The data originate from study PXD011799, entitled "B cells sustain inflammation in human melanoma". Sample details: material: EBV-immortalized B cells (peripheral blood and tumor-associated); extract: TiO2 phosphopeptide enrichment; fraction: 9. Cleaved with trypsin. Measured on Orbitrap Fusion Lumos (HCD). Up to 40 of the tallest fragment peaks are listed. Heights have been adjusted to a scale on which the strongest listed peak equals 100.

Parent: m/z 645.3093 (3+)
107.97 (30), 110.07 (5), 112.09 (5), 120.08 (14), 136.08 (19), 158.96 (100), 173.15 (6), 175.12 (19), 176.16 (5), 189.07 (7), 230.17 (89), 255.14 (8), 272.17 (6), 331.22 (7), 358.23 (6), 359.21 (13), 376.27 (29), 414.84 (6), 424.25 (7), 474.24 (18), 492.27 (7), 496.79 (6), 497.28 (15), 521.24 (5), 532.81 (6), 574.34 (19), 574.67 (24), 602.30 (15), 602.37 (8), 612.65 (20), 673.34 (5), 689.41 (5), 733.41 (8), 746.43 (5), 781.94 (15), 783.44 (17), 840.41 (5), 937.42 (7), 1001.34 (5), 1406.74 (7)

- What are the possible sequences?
  [TMT6plex]-EDQFNGS[Phospho]PPRPQPR
Posterior probability: 0.99

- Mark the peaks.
  y1 (175.12) | y2 (272.17) | y4 (497.28) | y7++ (424.25) | b1 (359.21) | b2 (474.24) | b3 (602.30) | y2-NH3 (255.14) | y6-NH3 (733.41) | a1 (331.22) | precursor-H3PO4+++ (612.65) | Imm-R-NH3 (112.09) | Imm-F (120.08) | intact tag (230.17)